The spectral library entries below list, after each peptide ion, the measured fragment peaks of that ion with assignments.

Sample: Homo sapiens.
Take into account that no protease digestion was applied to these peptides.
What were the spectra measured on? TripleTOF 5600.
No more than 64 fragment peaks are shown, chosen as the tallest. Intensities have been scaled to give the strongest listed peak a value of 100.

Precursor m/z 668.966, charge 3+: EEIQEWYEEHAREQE
  136.076 Th / 21.5 Imm-Y
  159.092 Th / 9.3 Imm-W
  201.131 Th / 9.6
  213.095 Th / 11.9
  231.094 Th / 16.1 a2+
  240.095 Th / 8.7
  241.080 Th / 16.4 b2-H2O+
  241.087 Th / 13.4
  242.150 Th / 15.1 int. IQ
  259.091 Th / 43.4 b2+
  259.104 Th / 8.9
  316.126 Th / 9.2 int. EW
  354.168 Th / 19.5 b3-H2O+
  371.188 Th / 14.1 int. EIQ
  482.229 Th / 14.6 b4-H2O+
  561.262 Th / 17.9 y4+
  561.279 Th / 10.0
  582.929 Th / 9.6 y13+++
  611.262 Th / 8.5 b5-H2O+
  632.280 Th / 9.7
  632.295 Th / 14.7 y5+
  632.308 Th / 23.3
  632.324 Th / 8.5
  663.296 Th / 14.8
  753.813 Th / 13.5
  763.440 Th / 8.8
  769.358 Th / 24.1 y6+
  769.373 Th / 31.7
  769.393 Th / 12.4
  873.880 Th / 9.1 y13++
  880.392 Th / 8.6 y7-H2O+
  880.405 Th / 8.6
  898.404 Th / 19.6 y7+
  898.418 Th / 14.5
  917.059 Th / 10.6
  963.429 Th / 9.1
  1027.439 Th / 41.5 y8+
  1027.457 Th / 15.0
  1027.472 Th / 8.5
  1190.492 Th / 15.4
  1190.507 Th / 43.9 y9+
  1190.530 Th / 12.6
  1279.481 Th / 8.5
  1336.702 Th / 15.2
  1359.590 Th / 17.5
  1376.587 Th / 51.9 y10+
  1376.608 Th / 100.0
  1469.630 Th / 11.2
  1487.527 Th / 20.9
  1487.611 Th / 13.1 y11-H2O+
  1487.652 Th / 10.4
  1505.642 Th / 84.5 y11+
  1505.706 Th / 9.0
  1598.668 Th / 9.2
  1615.693 Th / 29.1 y12-H2O+
  1616.672 Th / 76.1 y12-NH3+
  1633.656 Th / 15.4
  1633.689 Th / 38.2 y12+
  1633.728 Th / 20.3
  1746.767 Th / 26.6 y13+
  1791.856 Th / 12.7
  1791.883 Th / 17.7
  1832.064 Th / 22.8
  2003.811 Th / 30.6
Conf.: high

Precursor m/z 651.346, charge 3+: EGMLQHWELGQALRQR
  110.072 Th / 22.7 Imm-H
  120.083 Th / 31.9
  136.072 Th / 30.7
  136.078 Th / 22.0
  187.077 Th / 7.4 b2+
  201.131 Th / 6.6
  203.095 Th / 6.6
  231.093 Th / 7.6
  257.194 Th / 10.2
  316.129 Th / 6.8
  318.101 Th / 6.7
  318.110 Th / 13.5 b3+
  465.253 Th / 8.3
  471.289 Th / 11.3 y8++
  497.180 Th / 8.6
  503.201 Th / 6.3
  535.804 Th / 9.9 y9++
  564.215 Th / 6.5
  579.224 Th / 9.1
  591.294 Th / 7.5 b10++
  605.346 Th / 6.3
  608.317 Th / 12.6 y15+++
  645.681 Th / 12.9 p-NH3+++
  647.264 Th / 6.2
  668.328 Th / 9.3
  671.297 Th / 6.8
  697.372 Th / 38.6 y11++
  697.384 Th / 37.5
  703.361 Th / 6.3
  811.445 Th / 7.3 y7-NH3+
  811.465 Th / 15.9
  924.549 Th / 10.3 y8-NH3+
  942.485 Th / 6.1
  1109.664 Th / 6.8
  1256.658 Th / 14.7
  1256.683 Th / 42.7 y10+
  1256.709 Th / 16.3
  1393.704 Th / 24.6 y11+
  1393.787 Th / 19.9
  1503.799 Th / 14.0 y12-H2O+
  1521.788 Th / 26.6
  1521.810 Th / 45.6 y12+
  1521.832 Th / 12.5
  1634.856 Th / 11.0
  1634.880 Th / 16.5 y13+
  1765.899 Th / 7.5 y14+
  1805.906 Th / 6.5 y15-NH3+
  1827.960 Th / 9.4
  1849.855 Th / 6.6
  1932.971 Th / 22.5
  1933.952 Th / 44.5
  1933.974 Th / 100.0
  1950.912 Th / 17.0
  1950.939 Th / 41.1
  1950.963 Th / 25.8
  1951.069 Th / 20.4
  1951.966 Th / 74.6 p+
  1952.033 Th / 59.8
  1984.813 Th / 7.7
  1989.890 Th / 6.8
  2090.650 Th / 10.4
  2143.933 Th / 7.0
  2450.856 Th / 9.4
  3097.627 Th / 8.3
Conf.: high

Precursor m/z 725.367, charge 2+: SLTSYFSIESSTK
  120.078 Th / 48.9 Imm-F
  136.074 Th / 85.9 Imm-Y
  136.081 Th / 39.4
  173.123 Th / 50.0
  173.127 Th / 100.0 a2+
  173.132 Th / 37.7
  201.119 Th / 42.9
  201.125 Th / 54.7 b2+
  213.088 Th / 23.3
  223.102 Th / 18.8
  240.099 Th / 24.7
  257.187 Th / 21.2
  302.171 Th / 35.5 b3+
  335.190 Th / 21.8 y3+
  422.220 Th / 35.3 y4+
  422.230 Th / 20.9
  445.215 Th / 27.5
  449.196 Th / 23.4
  485.256 Th / 18.6
  517.176 Th / 18.8
  551.258 Th / 35.9
  551.270 Th / 47.0 y5+
  551.287 Th / 19.6
  664.342 Th / 29.7 y6+
  664.367 Th / 19.9
  671.332 Th / 21.4
  751.377 Th / 36.4
  751.385 Th / 26.2 y7+
  751.393 Th / 47.2
  898.433 Th / 49.6
  898.443 Th / 60.9 y8+
  898.464 Th / 93.3
  898.477 Th / 60.9
  923.436 Th / 43.0
  942.435 Th / 18.8
  995.444 Th / 18.8
  1008.466 Th / 22.4
  1041.410 Th / 19.3
  1061.519 Th / 46.1 y9+
  1061.546 Th / 29.0
  1067.458 Th / 26.4
  1067.507 Th / 22.8
  1148.527 Th / 29.2
  1148.538 Th / 24.0
  1148.545 Th / 23.4 y10+
  1148.560 Th / 65.4
  1148.581 Th / 35.6
  1249.571 Th / 24.1
  1249.595 Th / 18.1 y11+
  1249.606 Th / 48.8
  1249.620 Th / 80.1
  1293.512 Th / 22.0
  1327.660 Th / 31.3
  1339.732 Th / 18.6
  1401.490 Th / 23.3
  1449.606 Th / 23.9
  1449.694 Th / 77.8 p+
  1509.739 Th / 24.7
  1561.710 Th / 25.4
  1713.762 Th / 20.6
  1723.715 Th / 25.5
  1867.876 Th / 18.3
  1960.779 Th / 21.9
  2120.004 Th / 19.1
Conf.: high